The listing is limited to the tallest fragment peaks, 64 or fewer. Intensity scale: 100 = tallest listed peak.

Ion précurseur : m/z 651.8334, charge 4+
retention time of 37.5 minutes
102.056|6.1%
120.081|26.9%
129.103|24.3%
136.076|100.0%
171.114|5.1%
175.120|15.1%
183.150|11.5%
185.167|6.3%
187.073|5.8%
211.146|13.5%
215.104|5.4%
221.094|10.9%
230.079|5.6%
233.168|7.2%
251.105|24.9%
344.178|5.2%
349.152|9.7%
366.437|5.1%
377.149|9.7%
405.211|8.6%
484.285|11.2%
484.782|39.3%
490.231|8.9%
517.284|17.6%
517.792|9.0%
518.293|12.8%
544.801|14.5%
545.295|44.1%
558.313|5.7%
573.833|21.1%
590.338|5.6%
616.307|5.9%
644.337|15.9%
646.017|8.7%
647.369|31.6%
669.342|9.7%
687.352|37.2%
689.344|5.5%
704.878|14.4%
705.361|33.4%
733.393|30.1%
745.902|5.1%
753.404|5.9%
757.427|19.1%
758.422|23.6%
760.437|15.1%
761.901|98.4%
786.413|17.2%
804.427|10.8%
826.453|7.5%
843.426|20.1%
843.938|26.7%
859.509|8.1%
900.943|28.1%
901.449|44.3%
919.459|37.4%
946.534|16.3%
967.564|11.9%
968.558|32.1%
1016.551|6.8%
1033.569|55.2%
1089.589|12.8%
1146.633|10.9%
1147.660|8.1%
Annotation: 175.120 [y1 +R]; 405.211 [y3 +TE]; 518.293 [y4 +I]; 760.437 [y6 +NK]; 859.509 [y7 +V]; 946.534 [y8 +S]; 1033.569 [y9 +S]; 517.284 [y9^2]; 1146.633 [y10 +I]; 573.833 [y10^2]; 647.369 [y11^2 +F]; 704.878 [y12^2 +D]; 733.393 [y13^2 +G]; 761.901 [y14^2 +G]; 843.426 [y15^2 +Y]; 900.943 [y16^2 +D]; 187.073 [b2 +EG]; 705.361 [b7]; 804.427 [b8 +V]; 919.459 [b9 +D]; 1016.551 [y9-17]; 616.307 [b6-18]; 687.352 [b7-18]; 344.178 [b7-18^2]; 786.413 [b8-18]; 901.449 [b9-18]; 102.056 [a1]; 171.114 [int(AV)]; 215.104 [int(VD)]; 221.094 [int(YG)]; 230.079 [int(GGD)]; 377.149 [int(GGDF)]; 120.081 [immonium F]; 136.076 [immonium Y]
Leading candidate: EGFKTAAVDYGGDFISSVNKITER
How sure: very high
Monoisotopic mass: 2603.2867 Da; Mass error: +6.8 ppm; Matched intensity: 64%; Protein: Hut operon positive regulatory protein (SAMN02745219_02006, A0A1M6HG62); Precursor neutral mass: 2603.304 Da; Order not shown by the fragments: E1-G2, F3-A7, N19-K20, T22-E23

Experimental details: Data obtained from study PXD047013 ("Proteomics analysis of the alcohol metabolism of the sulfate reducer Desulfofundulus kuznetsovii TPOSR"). The biological material was derived from Desulfofundulus sp. TPOSR. Sample conditions: strain: TPOSR (DSM 110707); genome: GCF_011393055.1; material: cells; treatment: lactate (20 mM) as electron donor; time: mid-exponential phase. Proteolytic enzyme: trypsin. Fragmentation was carried out by HCD, with Orbitrap Exploris 480 as the instrument.